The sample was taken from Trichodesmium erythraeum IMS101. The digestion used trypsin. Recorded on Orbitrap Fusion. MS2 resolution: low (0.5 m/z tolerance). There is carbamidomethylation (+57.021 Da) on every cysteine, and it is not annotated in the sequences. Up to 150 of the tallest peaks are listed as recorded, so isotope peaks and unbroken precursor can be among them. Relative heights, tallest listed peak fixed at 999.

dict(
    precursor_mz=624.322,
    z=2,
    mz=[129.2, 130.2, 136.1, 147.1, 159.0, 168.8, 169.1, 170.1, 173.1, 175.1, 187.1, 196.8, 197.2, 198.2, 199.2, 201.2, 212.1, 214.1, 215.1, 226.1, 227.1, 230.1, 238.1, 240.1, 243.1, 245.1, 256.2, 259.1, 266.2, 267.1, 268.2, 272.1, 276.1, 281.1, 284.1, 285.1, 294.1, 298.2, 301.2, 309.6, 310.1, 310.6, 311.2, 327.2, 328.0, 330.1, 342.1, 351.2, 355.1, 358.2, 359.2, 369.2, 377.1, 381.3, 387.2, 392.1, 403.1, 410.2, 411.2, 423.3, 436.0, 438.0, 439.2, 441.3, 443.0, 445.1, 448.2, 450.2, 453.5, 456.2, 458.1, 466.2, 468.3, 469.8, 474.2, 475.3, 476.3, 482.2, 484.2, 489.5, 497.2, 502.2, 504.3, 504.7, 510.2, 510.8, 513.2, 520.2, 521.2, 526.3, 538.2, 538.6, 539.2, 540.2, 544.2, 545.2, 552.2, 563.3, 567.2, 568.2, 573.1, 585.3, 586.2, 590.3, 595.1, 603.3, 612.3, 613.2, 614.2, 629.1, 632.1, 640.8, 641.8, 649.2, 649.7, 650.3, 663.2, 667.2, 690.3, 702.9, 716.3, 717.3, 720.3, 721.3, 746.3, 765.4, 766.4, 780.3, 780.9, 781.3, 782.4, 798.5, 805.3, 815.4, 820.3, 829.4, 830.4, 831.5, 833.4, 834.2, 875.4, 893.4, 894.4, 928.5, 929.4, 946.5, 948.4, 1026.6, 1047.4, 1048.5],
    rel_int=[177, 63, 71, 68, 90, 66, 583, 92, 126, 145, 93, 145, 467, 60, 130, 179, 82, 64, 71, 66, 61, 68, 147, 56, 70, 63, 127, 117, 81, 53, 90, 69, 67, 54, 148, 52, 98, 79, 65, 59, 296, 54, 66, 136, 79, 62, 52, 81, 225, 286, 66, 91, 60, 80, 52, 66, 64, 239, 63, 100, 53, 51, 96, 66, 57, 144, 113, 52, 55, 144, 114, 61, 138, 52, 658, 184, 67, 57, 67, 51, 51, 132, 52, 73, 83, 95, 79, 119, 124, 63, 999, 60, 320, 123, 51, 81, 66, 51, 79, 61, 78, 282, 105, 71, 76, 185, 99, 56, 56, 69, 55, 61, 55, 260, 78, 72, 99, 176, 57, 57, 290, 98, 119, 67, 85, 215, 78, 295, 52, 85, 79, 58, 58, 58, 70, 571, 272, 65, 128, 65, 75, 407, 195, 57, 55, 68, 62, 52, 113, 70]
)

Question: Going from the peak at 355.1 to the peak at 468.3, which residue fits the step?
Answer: The interval measures 113.2 and matches leucine or isoleucine (L/I), residue mass 113.1.

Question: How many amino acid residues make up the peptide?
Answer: Its length is 11 residues.

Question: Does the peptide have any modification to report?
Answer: Yes, modified as follows: oxidation on M9 and oxidation on M10.

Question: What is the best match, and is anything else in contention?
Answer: ASPVLLEPM[Oxidation]M[Oxidation]K [99%]

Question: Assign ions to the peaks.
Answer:
y1	147.1
y2	294.1
y4	538.2
y5	667.2
y6	780.3
y7	893.4
y9²⁺	545.2
b2	159.0
b3	256.2
b4	355.1
b5	468.3
y2-H2O	276.1
y4-H2O	520.2
y5-H2O	649.2
y7-H2O	875.4
b3-H2O	238.1
b5-H2O	450.2
b6-H2O	563.3
a4	327.2
y7 iso1	894.4

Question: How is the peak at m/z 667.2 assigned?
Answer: Peak at m/z 667.2, assigned y5: the last 5 residues (EPMMK), charge 1+.

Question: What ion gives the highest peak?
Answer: m/z 538.2 = y4; the last 4 residues (PMMK), charge 1+.

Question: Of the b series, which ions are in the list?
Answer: b2, b3, b4 and b5.

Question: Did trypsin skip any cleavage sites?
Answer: No missed cleavages.